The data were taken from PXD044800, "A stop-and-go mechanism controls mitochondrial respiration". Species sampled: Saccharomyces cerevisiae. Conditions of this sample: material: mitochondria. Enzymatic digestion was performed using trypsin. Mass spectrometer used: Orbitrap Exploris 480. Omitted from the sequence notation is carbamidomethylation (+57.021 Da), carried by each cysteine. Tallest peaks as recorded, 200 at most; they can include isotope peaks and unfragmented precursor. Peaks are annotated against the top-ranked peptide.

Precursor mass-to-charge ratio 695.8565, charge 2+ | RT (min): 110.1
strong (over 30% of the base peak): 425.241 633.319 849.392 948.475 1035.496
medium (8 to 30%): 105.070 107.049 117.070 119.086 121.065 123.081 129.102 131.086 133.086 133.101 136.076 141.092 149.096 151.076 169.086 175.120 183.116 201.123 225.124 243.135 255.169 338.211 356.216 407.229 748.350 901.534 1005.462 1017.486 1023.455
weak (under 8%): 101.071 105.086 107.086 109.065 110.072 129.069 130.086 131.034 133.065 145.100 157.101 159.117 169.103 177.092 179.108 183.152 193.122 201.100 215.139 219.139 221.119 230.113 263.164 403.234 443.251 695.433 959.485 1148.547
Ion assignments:
175.120: y1
201.123: IS internal
215.139: a2
225.124: b2-H2O
243.135: b2
338.211: b3-H2O
356.216: b3
403.234: y3
425.241: b4-H2O
443.251: b4
633.319: y5
748.350: y6
849.392: y7
948.475: y8
1017.486: y9-H2O
1035.496: y9
Peptide candidates:
#1 (fo)-LTISVTDTEVER (confidence 85%)
Elemental formula: C58H99N15O24; Calculated monoisotopic mass: 1389.6987 Da; Cleavages seen: 8 of 11; Protein's organism: Saccharomyces cerevisiae; Neutral mass: 1389.698 Da; Stretches of unproven order: L1-T2, T8-E9, V10-E11